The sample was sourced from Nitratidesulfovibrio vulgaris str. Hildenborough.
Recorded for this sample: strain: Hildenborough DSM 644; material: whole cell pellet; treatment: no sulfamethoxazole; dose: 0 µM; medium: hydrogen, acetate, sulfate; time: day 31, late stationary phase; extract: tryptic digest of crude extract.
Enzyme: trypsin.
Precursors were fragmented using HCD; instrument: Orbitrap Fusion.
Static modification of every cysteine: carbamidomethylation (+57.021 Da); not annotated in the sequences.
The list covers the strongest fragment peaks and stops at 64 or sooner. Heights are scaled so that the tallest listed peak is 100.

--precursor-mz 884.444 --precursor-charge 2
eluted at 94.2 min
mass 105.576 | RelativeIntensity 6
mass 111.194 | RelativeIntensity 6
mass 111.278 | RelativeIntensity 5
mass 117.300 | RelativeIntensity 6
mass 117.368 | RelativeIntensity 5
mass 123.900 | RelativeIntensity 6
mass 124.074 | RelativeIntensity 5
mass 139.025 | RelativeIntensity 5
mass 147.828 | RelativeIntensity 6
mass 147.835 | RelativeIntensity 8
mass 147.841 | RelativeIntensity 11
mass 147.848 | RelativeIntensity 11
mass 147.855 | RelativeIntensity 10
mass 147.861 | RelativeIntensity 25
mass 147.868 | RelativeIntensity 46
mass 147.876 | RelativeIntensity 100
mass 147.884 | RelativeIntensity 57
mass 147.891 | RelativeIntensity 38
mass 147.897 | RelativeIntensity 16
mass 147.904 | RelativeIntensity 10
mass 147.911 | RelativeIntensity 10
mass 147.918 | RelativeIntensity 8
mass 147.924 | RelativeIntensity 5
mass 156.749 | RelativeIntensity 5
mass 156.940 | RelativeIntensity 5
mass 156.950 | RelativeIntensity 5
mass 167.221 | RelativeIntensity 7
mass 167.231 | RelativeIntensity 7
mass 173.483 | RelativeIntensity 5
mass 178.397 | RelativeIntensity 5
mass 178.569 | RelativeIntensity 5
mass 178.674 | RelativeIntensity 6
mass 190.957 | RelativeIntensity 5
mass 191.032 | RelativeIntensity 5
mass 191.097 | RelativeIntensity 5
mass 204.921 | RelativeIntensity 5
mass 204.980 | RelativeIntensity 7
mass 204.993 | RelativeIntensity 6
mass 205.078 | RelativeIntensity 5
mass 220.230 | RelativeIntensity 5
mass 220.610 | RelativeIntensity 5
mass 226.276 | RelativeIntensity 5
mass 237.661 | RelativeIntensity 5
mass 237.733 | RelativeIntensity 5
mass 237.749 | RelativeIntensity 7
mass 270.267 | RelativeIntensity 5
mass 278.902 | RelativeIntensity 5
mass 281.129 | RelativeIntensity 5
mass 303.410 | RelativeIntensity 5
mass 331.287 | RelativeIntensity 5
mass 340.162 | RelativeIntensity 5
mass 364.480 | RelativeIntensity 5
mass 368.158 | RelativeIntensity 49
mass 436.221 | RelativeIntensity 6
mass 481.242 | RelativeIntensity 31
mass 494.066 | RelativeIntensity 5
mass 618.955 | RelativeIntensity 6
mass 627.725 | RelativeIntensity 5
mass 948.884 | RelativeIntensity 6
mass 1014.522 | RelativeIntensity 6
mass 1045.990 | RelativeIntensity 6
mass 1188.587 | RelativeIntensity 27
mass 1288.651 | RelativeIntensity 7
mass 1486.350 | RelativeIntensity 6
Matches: {"[Gln->pyro-Glu]-QGAQLVSSSIDFEYIK": "90%"}
PTMs: cyclisation to pyroglutamate on the N-terminus
Calculated monoisotopic mass: 1766.8727 Da
Matched intensity: 17%
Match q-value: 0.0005
Source protein: Cobyrinic acid a,c-diamide synthase family protein (DVU_1438, Q72C46)
Residues: 334-349
Organism: Nitratidesulfovibrio vulgaris
Observed mass: 1766.873 Da
Peak labels:
| m/z | ion |
|---|---|
| 1014.522 | y8 |
| 1188.587 | y10 |
| 368.158 | b4 |
| 481.242 | b5 |
| 340.162 | a4 |